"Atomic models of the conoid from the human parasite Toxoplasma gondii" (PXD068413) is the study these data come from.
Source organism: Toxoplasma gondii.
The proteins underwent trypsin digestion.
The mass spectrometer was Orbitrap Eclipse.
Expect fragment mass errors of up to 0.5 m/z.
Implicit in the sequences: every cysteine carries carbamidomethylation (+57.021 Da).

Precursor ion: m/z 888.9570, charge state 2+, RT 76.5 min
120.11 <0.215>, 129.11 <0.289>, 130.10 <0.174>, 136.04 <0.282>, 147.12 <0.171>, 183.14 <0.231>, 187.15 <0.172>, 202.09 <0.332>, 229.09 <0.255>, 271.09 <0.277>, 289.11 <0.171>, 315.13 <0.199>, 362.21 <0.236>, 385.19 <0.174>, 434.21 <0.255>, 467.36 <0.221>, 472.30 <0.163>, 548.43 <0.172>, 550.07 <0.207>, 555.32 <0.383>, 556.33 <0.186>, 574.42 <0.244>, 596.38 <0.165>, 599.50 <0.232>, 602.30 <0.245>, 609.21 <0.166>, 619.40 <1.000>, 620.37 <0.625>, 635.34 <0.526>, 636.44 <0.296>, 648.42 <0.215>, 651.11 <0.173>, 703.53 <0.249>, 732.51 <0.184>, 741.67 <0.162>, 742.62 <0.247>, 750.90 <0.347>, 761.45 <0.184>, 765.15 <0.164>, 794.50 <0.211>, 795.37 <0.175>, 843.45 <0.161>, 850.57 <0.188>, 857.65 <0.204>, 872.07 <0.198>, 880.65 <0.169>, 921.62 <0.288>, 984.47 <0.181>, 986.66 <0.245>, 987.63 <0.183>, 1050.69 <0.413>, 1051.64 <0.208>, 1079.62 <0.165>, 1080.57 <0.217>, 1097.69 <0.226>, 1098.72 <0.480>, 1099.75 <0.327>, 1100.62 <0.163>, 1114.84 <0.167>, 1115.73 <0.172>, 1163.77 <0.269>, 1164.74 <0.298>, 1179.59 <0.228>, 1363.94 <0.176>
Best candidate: VGAGESLIEAM(ox)VEQSLK [fairly confident, 90%]
Formula: C75H129N19O28S
Intensity explained: 15%
Backbone bonds with an ion: 7 of 16
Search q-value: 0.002
Taxon: Toxoplasma gondii
Observed mass: 1775.899 Da
Residues whose order the peaks leave open: V1-E5, S6-L7, V12-L16
Marked peaks:
129.11,a2 or y1-H2O
147.12,y1
596.38,b7-H2O
703.53,y6
850.57,y7
921.62,y8
1050.69,y9
1051.64,y9 iso1
1163.77,y10
1363.94,y12